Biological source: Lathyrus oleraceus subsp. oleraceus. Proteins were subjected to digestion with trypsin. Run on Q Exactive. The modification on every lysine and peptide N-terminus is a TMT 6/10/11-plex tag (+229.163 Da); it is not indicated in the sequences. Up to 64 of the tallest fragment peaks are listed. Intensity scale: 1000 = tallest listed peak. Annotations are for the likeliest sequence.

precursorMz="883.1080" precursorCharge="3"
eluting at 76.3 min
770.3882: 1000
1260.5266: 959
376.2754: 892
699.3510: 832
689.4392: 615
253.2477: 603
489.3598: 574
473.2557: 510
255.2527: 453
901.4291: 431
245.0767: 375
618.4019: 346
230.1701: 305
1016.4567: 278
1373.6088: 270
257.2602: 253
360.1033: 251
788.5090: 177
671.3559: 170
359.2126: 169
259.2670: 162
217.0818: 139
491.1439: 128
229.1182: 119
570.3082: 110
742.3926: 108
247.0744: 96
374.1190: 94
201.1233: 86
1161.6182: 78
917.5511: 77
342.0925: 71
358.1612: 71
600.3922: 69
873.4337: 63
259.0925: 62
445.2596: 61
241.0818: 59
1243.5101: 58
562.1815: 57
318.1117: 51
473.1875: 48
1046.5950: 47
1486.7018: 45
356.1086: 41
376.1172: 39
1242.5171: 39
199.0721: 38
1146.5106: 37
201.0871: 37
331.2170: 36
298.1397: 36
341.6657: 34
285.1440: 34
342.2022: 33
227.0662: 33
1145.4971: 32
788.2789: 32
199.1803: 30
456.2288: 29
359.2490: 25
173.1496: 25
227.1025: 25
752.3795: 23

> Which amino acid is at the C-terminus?
Lysine (K)

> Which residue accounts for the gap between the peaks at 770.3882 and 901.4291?
Between the peaks lies a gap of 131.0409, matching methionine (M), for which the residue mass is 131.0405.

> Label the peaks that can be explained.
y1 = 376.2754; y2 = 489.3598; y3 = 618.4019; y4 = 689.4392; y5 = 788.5090; y6 = 917.5511; y7 = 1046.5950; y8 = 1161.6182; b1 = 359.2126; b2 = 473.2557; b3 = 570.3082; b4 = 699.3510; b5 = 770.3882; b6 = 901.4291; b7 = 1016.4567; b8 = 1145.4971; b9 = 1260.5266; b10 = 1373.6088; b11 = 1486.7018; y1-NH3 = 359.2490; y3-H2O = 600.3922; b2-NH3 = 456.2288; b5-H2O = 752.3795; b9-H2O = 1242.5171; a1 = 331.2170; a2 = 445.2596; a4 = 671.3559; a5 = 742.3926; a6 = 873.4337; internal EA = 201.0871; internal DL-CO = 201.1233; internal DE-CO = 217.0818; internal DE-H2O = 227.0662; internal PE = 227.1025; internal DL = 229.1182; internal EE-H2O = 241.0818; internal DE = 245.0767; internal MD = 247.0744; internal EE = 259.0925; internal PEA = 298.1397; internal AMD = 318.1117; internal DED-H2O = 342.0925; internal DLI = 342.2022; internal DEE-H2O = 356.1086; internal EDL = 358.1612; internal DED = 360.1033; internal DEE = 374.1190; internal MDE = 376.1172; internal DEDL = 473.1875; internal MDED = 491.1439; whole tag = 230.1701; b9-H2O M+1 = 1243.5101

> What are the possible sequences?
ENPEAMDEDLIDEEVAEIK
Confidence in the match: confident
Close rivals: -